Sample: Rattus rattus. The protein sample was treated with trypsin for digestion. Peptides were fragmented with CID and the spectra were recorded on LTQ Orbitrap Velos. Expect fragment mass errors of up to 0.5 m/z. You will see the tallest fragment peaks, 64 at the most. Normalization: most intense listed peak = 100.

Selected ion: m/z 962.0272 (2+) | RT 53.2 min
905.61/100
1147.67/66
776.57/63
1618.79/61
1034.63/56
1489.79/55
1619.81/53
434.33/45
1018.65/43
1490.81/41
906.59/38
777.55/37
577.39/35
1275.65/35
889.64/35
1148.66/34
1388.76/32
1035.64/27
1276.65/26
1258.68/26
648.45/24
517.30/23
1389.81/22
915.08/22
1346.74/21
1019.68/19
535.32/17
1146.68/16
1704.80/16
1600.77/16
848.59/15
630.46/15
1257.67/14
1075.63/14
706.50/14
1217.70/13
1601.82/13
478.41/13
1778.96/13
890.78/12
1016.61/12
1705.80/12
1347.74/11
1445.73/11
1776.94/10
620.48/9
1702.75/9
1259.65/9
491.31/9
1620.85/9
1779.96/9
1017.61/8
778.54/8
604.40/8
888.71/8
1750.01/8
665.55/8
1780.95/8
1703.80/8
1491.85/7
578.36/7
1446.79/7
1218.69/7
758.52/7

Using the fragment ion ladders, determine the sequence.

At charge 2+, a precursor m/z of 962.0272 gives a neutral mass of 1922.040 Da.

With water plus a proton (19.018) as the starting point, the y ladder from the C-terminus reads:
y ion 478.41: +459.39 = a stretch that the mass alone does not identify
y ion 577.39: +98.98 = V
y ion 706.50: +129.11 = E
y ion 848.59: +142.09 = perhaps A + A
y ion 905.61: +57.02 = G
y ion 1034.63: +129.02 = E
y ion 1147.67: +113.04 = L/I
y ion 1275.65: +127.98 = Q
y ion 1388.76: +113.11 = L/I
y ion 1489.79: +101.03 = T
Difference between MH+ and the last y ion: 433.26 = E with the terminal +304.21

b series from the N-terminal end, starting value H+ (1.007):
b1 434.33: +433.32 = E with the terminal +304.21
b2 535.32: +100.99 = T
b3 648.45: +113.13 = L/I
b4 776.57: +128.12 = Q
b5 889.64: +113.07 = L/I
b6 1018.65: +129.01 = E
b7 1075.63: +56.98 = G
b8 1146.68: +71.05 = A
b9 1217.70: +71.02 = A
b10 1346.74: +129.04 = E
b11 1445.73: +98.99 = V
Beyond the last b ion, up to the whole peptide (MH+, less water): 459.31 = a stretch that the mass alone does not identify

The steps fix (itraq8)-ETLQLEGAAEV{459.39}, where a mass stands for residues that they leave open. L is written for L/I.

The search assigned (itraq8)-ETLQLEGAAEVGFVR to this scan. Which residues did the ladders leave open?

459.39 Da is GFVR, whose residues add up to 459.259.
Peptide mass: 1922.042 Da (calculated).

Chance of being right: 0.99
Ions assigned:
- b1, 434.33
- y4, 478.41
- b2-H2O, 517.30
- b2, 535.32
- y5, 577.39
- y5 M+1, 578.36
- a3, 620.48
- b3-H2O, 630.46
- b3, 648.45
- y6, 706.50
- b4-H2O, 758.52
- b4, 776.57
- y8, 848.59
- b5, 889.64
- b5 M+1, 890.78
- y9, 905.61
- y9 M+1, 906.59
- y10-H2O, 1016.61
- b6, 1018.65
- b6 M+1, 1019.68
- y10, 1034.63
- y10 M+1, 1035.64
- b7, 1075.63
- b8, 1146.68
- y11, 1147.67
- y11 M+1, 1148.66
- b9, 1217.70
- b9 M+1, 1218.69
- y12-H2O, 1257.67
- y12-NH3, 1258.68
- y12-NH3 M+1, 1259.65
- y12, 1275.65
- y12 M+1, 1276.65
- b10, 1346.74
- b10 M+1, 1347.74
- y13, 1388.76
- y13 M+1, 1389.81
- b11, 1445.73
- b11 M+1, 1446.79
- y14, 1489.79
- y14 M+1, 1490.81